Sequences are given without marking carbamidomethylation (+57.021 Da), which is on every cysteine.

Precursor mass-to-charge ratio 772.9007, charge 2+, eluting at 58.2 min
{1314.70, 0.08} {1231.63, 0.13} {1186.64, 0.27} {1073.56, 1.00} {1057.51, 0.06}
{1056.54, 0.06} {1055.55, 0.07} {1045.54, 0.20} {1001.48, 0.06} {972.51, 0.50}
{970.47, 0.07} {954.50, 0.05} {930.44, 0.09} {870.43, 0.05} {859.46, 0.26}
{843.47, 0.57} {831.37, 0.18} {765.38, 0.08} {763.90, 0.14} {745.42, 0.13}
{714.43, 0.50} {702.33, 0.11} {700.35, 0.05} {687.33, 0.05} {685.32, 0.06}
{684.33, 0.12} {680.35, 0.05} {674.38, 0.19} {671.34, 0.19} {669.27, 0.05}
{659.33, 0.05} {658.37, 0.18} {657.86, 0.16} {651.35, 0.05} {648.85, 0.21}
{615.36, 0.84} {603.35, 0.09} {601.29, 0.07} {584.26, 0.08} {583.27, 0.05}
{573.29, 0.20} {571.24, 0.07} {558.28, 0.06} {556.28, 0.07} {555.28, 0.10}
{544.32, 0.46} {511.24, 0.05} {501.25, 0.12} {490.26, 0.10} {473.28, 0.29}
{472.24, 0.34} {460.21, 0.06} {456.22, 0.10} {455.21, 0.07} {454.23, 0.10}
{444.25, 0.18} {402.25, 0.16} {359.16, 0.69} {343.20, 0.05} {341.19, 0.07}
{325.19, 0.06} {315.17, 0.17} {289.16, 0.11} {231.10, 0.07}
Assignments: -
Leading candidate: no reliable match
Measured neutral mass: 1543.787 Da

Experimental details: In terms of species, the sample is from Adineta vaga. Experimental condition: material: whole animal soluble protein extract. Proteins were subjected to digestion with trypsin. For these measurements the instrument was timsTOF Pro.